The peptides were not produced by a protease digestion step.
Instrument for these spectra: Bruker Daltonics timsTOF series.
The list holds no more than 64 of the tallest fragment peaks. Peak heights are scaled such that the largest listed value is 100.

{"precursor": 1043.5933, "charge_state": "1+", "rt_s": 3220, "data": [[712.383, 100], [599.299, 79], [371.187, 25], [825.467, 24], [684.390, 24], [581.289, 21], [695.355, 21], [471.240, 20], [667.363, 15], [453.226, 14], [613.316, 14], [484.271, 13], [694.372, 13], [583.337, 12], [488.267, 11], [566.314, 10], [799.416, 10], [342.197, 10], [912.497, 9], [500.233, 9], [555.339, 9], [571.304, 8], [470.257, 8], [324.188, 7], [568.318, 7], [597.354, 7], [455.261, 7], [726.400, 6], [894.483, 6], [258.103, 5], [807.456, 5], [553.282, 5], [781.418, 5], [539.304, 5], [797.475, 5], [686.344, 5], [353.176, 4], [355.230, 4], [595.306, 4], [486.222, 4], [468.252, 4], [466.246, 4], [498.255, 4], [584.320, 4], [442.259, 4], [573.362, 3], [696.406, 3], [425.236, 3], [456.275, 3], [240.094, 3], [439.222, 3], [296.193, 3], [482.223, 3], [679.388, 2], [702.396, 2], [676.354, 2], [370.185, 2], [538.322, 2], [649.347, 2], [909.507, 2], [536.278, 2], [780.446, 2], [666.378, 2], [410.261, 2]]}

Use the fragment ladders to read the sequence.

Precursor record: m/z 1043.5933 | charge 1+ | neutral mass 1042.586 Da.

From a start of one proton (1.007), the b ions read from the N-terminal end:
b? 342.197: +341.190 = residues not identified by this step
b? 471.240: +129.043 = E
b? 599.299: +128.059 = Q
b? 712.383: +113.084 = L/I
b? 825.467: +113.084 = L/I
b? 912.497: +87.030 = S
Delta mass, final b ion to full peptide (MH+ minus water): 113.09 = L/I

Reading, N- to C-terminus: [341.190]EQLLSL (unresolved stretches are given as masses). Mass does not tell L from I, so L stands for either.

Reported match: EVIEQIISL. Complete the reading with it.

341.190: EVI, 341.195 by calculation
Peptide mass: 1042.591 Da (calculated).

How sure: 0.99
Interpreted peaks: y5 (573.362) | y6 (702.396) | b3 (342.197) | b4 (471.240) | b5 (599.299) | b6 (712.383) | b7 (825.467) | b8 (912.497) | y5-18 (555.339) | y6-18 (684.390) | y7-18 (797.475) | b4-18 (453.226) | b5-18 (581.289) | b6-18 (694.372) | b6-17 (695.355) | b7-18 (807.456) | b8-18 (894.483) | a5 (571.304) | int. EQ-18 (240.094) | int. EQ (258.103) | int. IEQ-18 (353.176) | int. QII (355.230) | int. IEQ (371.187) | int. QIIS (442.259) | int. VIEQ (470.257) | int. IEQI (484.271)